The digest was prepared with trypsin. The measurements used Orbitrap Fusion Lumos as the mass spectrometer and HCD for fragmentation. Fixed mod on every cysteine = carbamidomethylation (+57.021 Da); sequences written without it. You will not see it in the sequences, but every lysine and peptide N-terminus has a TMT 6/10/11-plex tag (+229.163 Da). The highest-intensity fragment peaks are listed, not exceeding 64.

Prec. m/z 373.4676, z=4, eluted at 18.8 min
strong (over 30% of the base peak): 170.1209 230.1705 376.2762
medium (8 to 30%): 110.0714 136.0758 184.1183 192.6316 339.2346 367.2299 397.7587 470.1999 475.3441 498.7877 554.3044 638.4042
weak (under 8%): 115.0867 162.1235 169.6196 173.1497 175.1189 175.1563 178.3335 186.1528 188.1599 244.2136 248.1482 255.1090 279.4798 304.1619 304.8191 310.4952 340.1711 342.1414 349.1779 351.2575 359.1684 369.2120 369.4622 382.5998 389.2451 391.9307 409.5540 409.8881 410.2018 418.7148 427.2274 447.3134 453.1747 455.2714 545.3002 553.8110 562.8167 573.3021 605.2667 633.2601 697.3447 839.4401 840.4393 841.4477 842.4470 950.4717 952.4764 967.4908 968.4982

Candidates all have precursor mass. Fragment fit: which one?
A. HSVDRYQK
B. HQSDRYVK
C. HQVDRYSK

HQSDRYVK, choice B.

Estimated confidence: 0.99
What each peak is:
ion	m/z
imm. H	110.0714
imm. Y	136.0758
b1²⁺	184.1183
intact tag	230.1705
b2²⁺	248.1482
a1	339.2346
b4-H2O²⁺	340.1711
b4²⁺	349.1779
internal SDR	359.1684
b1	367.2299
prec-NH3⁴⁺	369.2120
prec-NH3⁴⁺ M+1	369.4622
y1	376.2762
y4-NH3²⁺	389.2451
y4²⁺	397.7587
b5-NH3²⁺	418.7148
b5²⁺	427.2274
y5²⁺	455.2714
y2	475.3441
y6²⁺	498.7877
y7-H2O²⁺	553.8110
y7-NH3²⁺	554.3044
y7²⁺	562.8167
y3	638.4042
b4	697.3447